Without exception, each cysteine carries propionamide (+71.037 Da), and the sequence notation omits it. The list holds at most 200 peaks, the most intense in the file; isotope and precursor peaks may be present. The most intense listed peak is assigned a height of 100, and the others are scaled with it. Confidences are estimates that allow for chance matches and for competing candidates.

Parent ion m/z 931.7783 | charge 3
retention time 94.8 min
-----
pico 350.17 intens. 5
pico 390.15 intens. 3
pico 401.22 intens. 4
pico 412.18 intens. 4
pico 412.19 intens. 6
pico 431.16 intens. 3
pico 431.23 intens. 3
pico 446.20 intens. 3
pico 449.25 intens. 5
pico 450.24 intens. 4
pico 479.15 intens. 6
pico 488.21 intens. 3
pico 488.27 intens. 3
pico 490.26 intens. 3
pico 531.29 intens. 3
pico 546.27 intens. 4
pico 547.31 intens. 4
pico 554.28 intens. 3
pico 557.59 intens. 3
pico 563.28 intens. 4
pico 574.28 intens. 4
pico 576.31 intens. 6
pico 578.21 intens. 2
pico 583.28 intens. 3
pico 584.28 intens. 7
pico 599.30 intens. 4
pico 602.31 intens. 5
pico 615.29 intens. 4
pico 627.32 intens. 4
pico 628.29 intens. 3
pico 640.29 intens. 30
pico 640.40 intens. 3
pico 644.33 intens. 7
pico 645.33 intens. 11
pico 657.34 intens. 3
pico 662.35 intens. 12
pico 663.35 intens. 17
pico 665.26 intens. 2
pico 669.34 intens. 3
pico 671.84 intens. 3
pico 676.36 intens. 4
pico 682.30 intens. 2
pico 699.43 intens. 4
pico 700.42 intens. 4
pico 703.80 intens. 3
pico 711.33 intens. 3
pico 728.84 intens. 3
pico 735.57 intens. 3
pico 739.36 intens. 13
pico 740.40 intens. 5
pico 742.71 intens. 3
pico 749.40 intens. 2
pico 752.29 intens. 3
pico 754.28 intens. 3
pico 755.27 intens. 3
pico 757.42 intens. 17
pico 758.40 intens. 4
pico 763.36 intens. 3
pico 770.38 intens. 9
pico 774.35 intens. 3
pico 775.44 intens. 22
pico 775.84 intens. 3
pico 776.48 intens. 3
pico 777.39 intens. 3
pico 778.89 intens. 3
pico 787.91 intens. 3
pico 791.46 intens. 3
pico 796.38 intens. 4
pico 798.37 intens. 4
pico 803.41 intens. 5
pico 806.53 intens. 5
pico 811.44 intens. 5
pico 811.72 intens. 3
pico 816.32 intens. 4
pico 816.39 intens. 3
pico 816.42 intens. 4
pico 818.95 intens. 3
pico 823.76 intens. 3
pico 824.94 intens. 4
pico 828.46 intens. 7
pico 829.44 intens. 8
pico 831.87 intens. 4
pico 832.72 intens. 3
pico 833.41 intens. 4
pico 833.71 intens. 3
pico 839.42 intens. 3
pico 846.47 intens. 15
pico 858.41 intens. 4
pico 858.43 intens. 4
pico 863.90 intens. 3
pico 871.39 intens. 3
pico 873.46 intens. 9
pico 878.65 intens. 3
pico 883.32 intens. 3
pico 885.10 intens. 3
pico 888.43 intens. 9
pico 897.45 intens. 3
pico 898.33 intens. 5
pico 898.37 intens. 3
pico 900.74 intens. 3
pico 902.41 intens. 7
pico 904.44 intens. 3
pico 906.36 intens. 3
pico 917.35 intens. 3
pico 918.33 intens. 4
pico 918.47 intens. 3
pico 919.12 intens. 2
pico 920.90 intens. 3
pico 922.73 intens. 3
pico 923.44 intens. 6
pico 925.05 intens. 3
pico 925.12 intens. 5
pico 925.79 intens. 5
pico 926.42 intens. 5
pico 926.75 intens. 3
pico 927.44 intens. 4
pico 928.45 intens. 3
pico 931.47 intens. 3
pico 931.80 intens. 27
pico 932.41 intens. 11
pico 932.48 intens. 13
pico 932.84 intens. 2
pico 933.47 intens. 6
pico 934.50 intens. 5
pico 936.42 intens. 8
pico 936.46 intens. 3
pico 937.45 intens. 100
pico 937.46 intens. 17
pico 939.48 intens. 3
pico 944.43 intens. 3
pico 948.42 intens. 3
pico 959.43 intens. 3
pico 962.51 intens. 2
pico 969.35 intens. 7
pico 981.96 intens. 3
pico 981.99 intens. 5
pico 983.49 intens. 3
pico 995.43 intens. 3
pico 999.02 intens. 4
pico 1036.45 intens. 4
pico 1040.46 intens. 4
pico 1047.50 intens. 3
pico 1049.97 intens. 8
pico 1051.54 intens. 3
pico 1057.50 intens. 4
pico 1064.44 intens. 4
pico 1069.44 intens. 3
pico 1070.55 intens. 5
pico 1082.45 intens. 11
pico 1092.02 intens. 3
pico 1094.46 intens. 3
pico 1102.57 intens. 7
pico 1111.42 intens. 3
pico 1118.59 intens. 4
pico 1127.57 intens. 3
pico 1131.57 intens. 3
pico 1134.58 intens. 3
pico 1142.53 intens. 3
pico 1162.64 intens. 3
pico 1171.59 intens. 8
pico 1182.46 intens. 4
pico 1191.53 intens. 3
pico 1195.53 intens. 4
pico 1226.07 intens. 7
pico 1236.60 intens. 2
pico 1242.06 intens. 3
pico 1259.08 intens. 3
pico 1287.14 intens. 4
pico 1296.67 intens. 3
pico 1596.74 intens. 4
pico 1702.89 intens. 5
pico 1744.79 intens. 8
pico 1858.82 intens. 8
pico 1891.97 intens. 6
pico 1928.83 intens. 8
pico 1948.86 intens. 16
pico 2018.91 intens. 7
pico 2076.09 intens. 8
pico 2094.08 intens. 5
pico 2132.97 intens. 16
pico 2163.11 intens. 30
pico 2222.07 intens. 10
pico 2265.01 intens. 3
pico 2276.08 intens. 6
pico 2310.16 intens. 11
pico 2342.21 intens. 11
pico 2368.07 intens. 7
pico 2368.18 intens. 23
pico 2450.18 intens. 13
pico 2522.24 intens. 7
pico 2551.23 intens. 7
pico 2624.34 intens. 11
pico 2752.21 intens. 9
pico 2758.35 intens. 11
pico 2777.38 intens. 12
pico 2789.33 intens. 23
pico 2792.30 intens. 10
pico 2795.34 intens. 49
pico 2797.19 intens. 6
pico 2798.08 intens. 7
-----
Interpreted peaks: [(640.29, "y5"), (775.44, "b7"), (757.42, "b7-H2O"), (937.46, "y8"), (846.47, "b8"), (739.36, "y6"), (662.35, "b6"), (645.33, "b6-NH3"), (873.46, "y8-CH4SO"), (829.44, "b8-NH3"), (828.46, "b8-H2O"), (902.41, "y15 2+"), (2018.91, "y18"), (644.33, "b6-H2O"), (412.19, "y7-NH3 2+"), (479.15, "int. SEDM[Oxidation]"), (350.17, "b3"), (449.25, "b4"), (925.79, "precursor-H2O 3+"), (1118.59, "b11"), (563.28, "b5"), (599.30, "y10 2+"), (758.40, "b7-NH3"), (1057.50, "y19-H2O 2+"), (1596.74, "b15"), (431.23, "b4-H2O")]
Interpretation: TTFVNVIASGQFSEDM[Oxidation]IPTVGFNM[Oxidation]R (99%)
Formula: C122H189N31O40S2
Calculated mass: 2792.3150 Da
Precursor mass error: -0.7 ppm
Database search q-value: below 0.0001
Organism: Homo sapiens
Residues whose order the peaks leave open: T1-F3, S9-G10, F12-D15, M16-I17, P18-T19, G21-R25

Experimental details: Biological source: Homo sapiens. Conditions of this sample: material: cerebral cortex; clinical group: chronic traumatic encephalopathy; extract: sarkosyl-insoluble fraction. Proteins were proteolysed with trypsin. Data were collected on timsTOF Pro.